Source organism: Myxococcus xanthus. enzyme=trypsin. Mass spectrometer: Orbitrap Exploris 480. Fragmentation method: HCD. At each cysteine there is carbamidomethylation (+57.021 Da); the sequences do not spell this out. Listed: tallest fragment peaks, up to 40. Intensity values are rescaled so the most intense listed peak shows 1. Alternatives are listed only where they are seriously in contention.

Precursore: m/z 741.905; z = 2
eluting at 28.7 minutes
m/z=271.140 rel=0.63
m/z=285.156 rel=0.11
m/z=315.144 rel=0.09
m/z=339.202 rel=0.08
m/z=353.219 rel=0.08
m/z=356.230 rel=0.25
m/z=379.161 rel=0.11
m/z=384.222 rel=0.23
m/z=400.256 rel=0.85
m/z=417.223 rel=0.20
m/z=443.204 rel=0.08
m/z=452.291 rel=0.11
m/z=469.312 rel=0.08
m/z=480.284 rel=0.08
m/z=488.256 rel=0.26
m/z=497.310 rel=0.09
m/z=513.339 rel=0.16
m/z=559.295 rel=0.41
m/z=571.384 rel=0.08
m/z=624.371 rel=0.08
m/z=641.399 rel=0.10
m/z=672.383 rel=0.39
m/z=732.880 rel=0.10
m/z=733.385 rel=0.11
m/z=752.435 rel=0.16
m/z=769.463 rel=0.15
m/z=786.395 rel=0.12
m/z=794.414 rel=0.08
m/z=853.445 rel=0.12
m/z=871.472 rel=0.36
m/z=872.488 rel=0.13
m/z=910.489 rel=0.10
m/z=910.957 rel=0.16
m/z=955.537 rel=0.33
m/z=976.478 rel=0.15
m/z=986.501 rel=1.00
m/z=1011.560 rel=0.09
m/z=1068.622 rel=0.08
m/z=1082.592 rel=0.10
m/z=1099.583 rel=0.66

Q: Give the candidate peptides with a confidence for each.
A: VGNLLDQALAAGANR (prob. 99%)

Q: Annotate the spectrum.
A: {"y4": 417.223, "y5": 488.256, "y6": 559.295, "y7": 672.383, "y9": 871.472, "y10": 986.501, "y11": 1099.583, "b3": 271.140, "b4": 384.222, "b5": 497.310, "b5-NH3": 480.284, "b8-NH3": 794.414, "a4": 356.230, "a5": 469.312, "parent-NH3++": 733.385, "internal GNL": 285.156}
Probable second peptide in the scan: SQYANAM[+15.9949]EGDALWQQLPVGK (3+), giving b3 379.161, y4 400.256, y5 513.339, y6 641.399, y8 955.537, y9 1068.622